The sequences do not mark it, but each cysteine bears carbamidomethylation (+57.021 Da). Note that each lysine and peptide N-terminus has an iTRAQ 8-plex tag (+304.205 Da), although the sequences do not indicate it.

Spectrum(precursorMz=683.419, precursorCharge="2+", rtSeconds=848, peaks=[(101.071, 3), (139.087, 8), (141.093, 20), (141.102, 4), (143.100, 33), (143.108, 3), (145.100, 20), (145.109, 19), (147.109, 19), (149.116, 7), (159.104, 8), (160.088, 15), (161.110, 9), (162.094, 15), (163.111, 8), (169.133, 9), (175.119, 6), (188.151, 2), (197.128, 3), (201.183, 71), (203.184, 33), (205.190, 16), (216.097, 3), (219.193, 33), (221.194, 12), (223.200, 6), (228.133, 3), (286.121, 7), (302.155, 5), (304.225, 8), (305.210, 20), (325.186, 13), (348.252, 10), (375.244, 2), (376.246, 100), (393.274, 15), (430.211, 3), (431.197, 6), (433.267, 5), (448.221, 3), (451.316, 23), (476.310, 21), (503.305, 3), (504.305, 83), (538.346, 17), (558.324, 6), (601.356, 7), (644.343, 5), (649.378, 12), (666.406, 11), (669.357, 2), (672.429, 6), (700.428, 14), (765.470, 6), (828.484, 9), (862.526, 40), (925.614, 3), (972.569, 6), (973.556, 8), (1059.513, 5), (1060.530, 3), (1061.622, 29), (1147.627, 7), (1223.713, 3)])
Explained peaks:
y1: 451.316
y2: 538.346
y3: 666.406
y4: 765.470
y5: 862.526
b1: 376.246
b2: 504.305
b3: 601.356
b4: 700.428
b5: 828.484
y3-NH3: 649.378
y6-H2O: 972.569
y6-NH3: 973.556
a1: 348.252
a2: 476.310
a4: 672.429
internal PV-CO: 169.133
internal PV: 197.128
internal QS: 216.097
internal VQ: 228.133
internal QPV: 325.186
immonium Q: 101.071
cleaved tag: 305.210
Putative IDs:
1) AQPVQSK, confident
Molecular formula: C46[13C]14H104N16[15N]2O17 | Matched intensity: 47% | Cleavages seen: 6 of 6 | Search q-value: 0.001 | Observed mass: 1364.823 Da

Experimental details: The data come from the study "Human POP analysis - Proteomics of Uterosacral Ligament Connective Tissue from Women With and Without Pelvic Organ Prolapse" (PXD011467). The sample under study is from Homo sapiens. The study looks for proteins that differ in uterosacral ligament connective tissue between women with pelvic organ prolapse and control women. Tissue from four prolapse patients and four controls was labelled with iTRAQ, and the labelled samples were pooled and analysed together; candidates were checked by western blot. Experimental condition: material: uterosacral ligament connective tissue. Digestion protease: trypsin. Source instrument: Q Exactive.